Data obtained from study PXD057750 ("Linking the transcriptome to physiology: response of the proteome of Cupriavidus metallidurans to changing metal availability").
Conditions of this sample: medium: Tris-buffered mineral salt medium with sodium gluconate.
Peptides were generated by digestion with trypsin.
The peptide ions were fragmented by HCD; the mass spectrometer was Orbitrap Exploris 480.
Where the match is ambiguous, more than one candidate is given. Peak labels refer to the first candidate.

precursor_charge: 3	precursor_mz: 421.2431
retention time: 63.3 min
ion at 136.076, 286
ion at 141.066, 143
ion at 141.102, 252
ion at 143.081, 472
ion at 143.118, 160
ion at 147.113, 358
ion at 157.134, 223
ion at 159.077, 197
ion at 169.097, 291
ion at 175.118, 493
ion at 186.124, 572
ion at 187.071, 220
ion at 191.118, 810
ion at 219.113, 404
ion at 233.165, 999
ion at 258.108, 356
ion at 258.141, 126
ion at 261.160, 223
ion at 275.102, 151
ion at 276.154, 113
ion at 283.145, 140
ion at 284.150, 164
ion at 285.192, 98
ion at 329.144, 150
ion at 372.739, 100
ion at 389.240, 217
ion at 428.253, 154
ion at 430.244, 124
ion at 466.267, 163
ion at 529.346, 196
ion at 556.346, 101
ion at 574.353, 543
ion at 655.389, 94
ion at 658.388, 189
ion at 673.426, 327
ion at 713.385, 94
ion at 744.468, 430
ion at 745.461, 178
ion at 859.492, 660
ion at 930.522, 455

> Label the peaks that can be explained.
147.11 y1
276.15 y2
389.24 y3
574.35 y4
673.43 y5
744.47 y6
372.74 y6^2
859.49 y7
430.24 y7^2
930.52 y8
261.16 b2
258.14 y2-18
556.35 y4-18
233.17 a2
143.08 internal AA
159.08 internal AD-28
187.07 internal AD
191.12 internal FA-28
219.11 internal FA
258.11 internal AAD
285.19 internal VK(+57.02)
329.14 internal AADA
428.25 internal K(+57.02)LE

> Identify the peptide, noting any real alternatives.
LFAADAVK(+57.02)LEK
P(correct): 90%

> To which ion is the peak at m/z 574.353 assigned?
mz=574.353; ion=y4; description=the last 4 residues (KLEK), charge 1+